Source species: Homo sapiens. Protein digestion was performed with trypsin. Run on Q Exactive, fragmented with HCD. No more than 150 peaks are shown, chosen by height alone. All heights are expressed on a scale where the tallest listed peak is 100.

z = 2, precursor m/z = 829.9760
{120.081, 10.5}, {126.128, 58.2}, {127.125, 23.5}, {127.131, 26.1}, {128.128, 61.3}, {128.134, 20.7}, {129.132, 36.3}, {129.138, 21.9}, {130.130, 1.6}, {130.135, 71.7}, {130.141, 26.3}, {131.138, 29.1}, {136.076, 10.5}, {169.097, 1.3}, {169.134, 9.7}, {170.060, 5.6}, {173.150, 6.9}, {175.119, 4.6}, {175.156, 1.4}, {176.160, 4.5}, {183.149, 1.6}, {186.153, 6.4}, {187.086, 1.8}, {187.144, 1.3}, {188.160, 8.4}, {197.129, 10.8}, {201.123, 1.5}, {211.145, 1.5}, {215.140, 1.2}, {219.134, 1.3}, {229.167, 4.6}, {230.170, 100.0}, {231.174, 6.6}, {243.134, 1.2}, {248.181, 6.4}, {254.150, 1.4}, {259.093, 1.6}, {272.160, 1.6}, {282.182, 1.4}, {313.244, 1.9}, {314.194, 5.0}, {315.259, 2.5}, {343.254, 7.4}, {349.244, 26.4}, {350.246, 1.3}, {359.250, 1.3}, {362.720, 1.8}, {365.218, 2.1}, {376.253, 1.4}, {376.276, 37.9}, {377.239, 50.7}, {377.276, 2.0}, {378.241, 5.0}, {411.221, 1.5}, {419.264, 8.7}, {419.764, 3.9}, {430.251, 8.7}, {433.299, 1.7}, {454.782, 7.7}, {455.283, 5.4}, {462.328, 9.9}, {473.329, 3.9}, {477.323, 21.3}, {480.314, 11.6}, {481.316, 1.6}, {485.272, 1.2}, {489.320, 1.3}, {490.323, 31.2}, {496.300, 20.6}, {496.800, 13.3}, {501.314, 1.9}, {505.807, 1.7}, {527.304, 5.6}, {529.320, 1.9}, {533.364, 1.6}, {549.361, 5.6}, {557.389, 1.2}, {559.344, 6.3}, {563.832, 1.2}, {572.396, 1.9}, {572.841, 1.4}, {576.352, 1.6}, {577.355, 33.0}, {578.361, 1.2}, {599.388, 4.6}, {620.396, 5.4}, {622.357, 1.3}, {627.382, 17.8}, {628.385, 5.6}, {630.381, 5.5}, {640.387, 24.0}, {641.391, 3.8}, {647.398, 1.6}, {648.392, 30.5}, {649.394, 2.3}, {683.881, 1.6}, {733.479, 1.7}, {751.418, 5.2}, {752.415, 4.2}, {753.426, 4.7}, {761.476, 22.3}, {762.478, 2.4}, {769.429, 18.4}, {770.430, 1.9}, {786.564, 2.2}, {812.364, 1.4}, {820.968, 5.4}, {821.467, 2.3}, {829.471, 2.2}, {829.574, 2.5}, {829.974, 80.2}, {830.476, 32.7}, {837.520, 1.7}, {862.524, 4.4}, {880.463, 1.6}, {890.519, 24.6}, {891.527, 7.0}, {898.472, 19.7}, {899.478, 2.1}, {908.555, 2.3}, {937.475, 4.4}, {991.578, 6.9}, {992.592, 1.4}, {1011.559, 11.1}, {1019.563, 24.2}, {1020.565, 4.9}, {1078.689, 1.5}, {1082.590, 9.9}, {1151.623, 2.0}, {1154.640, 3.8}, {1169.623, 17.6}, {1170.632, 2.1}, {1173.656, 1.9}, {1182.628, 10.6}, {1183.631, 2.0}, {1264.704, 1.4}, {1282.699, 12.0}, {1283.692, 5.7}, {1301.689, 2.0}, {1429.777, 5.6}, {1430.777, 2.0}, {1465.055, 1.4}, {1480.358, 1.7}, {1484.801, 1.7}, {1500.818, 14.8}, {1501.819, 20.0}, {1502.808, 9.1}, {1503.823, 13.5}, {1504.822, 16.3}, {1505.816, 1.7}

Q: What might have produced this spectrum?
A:
- (tmt)-FLSALEEYTK(tmt) - 99%

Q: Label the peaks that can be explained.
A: 376.276 (y1) | 477.323 (y2) | 640.387 (y3) | 769.429 (y4) | 898.472 (y5) | 1011.559 (y6) | 1082.590 (y7) | 1169.623 (y8) | 1282.699 (y9) | 377.239 (b1) | 490.323 (b2) | 577.355 (b3) | 648.392 (b4) | 761.476 (b5) | 890.519 (b6) | 1019.563 (b7) | 1182.628 (b8) | 359.250 (y1-NH3) | 751.418 (y4-H2O) | 880.463 (y5-H2O) | 1151.623 (y8-H2O) | 1264.704 (y9-H2O) | 559.344 (b3-H2O) | 630.381 (b4-H2O) | 349.244 (a1) | 462.328 (a2) | 549.361 (a3) | 620.396 (a4) | 733.479 (a5) | 862.524 (a6) | 820.968 (parent-H2O^2) | 829.974 (parent^2) | 201.123 (LS internal) | 215.140 (LE-CO internal) | 243.134 (LE internal) | 254.150 (LSA-H2O internal) | 259.093 (EE internal) | 272.160 (LSA internal) | 120.081 (F immonium) | 136.076 (Y immonium) | 230.170 (intact tag) | 126.128 (reporter) | 127.125 (reporter) | 127.131 (reporter) | 128.128 (reporter) | 128.134 (reporter) | 129.132 (reporter) | 129.138 (reporter) | 130.130 (reporter) | 130.135 (reporter) | 130.141 (reporter) | 131.138 (reporter) | 231.174 (intact tag iso1) | 350.246 (a1 iso1) | 377.276 (y1 iso1) | 378.241 (b1 iso1) | 578.361 (b3 iso1) | 641.391 (y3 iso1) | 649.394 (b4 iso1) | 752.415 (y4-H2O iso1) | 762.478 (b5 iso1) | 770.430 (y4 iso1) | 821.467 (parent-H2O^2 iso1) | 830.476 (parent^2 iso1) | 891.527 (b6 iso1) | 899.478 (y5 iso1) | 1020.565 (b7 iso1) | 1170.632 (y8 iso1) | 1183.631 (b8 iso1) | 1283.692 (y9 iso1)

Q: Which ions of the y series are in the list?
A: y1, y2, y3, y4, y5, y6, y7, y8 and y9.